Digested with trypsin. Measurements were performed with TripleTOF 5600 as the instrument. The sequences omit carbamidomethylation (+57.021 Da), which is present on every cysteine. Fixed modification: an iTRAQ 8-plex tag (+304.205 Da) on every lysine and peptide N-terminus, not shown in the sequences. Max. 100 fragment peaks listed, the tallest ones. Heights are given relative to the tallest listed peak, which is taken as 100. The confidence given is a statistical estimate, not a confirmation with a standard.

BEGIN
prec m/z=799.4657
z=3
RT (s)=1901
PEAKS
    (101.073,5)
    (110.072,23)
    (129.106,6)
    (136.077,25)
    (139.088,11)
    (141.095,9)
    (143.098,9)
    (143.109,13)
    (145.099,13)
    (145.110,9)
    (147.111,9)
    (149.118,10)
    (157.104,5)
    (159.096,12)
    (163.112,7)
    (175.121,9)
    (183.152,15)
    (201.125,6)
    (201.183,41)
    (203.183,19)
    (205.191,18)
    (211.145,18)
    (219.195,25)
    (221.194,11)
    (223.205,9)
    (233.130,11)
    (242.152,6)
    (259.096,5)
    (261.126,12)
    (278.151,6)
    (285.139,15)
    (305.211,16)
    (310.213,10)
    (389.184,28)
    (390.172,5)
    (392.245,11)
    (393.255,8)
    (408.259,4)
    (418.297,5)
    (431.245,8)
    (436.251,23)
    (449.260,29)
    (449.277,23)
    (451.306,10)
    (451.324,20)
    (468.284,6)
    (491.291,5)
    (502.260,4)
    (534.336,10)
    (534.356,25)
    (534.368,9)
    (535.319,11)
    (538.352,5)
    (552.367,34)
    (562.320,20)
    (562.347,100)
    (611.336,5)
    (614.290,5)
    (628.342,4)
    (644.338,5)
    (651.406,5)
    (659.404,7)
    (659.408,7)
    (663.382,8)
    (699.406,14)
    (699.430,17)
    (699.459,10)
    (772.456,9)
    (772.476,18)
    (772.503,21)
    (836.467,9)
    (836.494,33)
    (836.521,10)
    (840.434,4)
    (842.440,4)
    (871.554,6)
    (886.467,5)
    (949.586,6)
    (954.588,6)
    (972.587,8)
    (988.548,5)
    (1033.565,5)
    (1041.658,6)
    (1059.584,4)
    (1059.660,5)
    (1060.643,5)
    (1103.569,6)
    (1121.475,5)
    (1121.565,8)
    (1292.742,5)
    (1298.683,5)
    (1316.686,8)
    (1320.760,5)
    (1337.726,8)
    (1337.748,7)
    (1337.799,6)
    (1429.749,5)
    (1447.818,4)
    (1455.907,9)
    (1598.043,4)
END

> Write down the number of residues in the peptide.
16 residues.

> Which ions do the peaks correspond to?
y1 +K = 451.324 | y2 +T = 552.367 | y3 +F = 699.430 | y4 +H = 836.494 | y5 +I = 949.586 | y8 +PYQ = 1337.748 | b1 +S = 392.245 | b2 +G = 449.260 | b3 +I = 562.347 | b4 +P = 659.404 | b5 +I = 772.476 | b6 +V = 871.554 | b7 +T = 972.587 | b11 = 1447.818 | b7-H2O = 954.588 | a3 = 534.356 | internal-PIV = 310.213 | internal-PYQ = 389.184 | imm H = 110.072 | imm Y = 136.077 | cleaved tag = 305.211

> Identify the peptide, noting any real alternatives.
SGIPIVTSPYQIHFTK (99%)

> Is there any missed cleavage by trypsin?
No.

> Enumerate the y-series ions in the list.
y1, y2, y3, y4, y5 and y8.

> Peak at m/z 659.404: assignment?
Identity of m/z 659.404: b4 - the first 4 residues (SGIP), charge 1+.

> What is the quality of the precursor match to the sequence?
The calculated value is m/z 799.4648, and the resulting error is +1.2 ppm.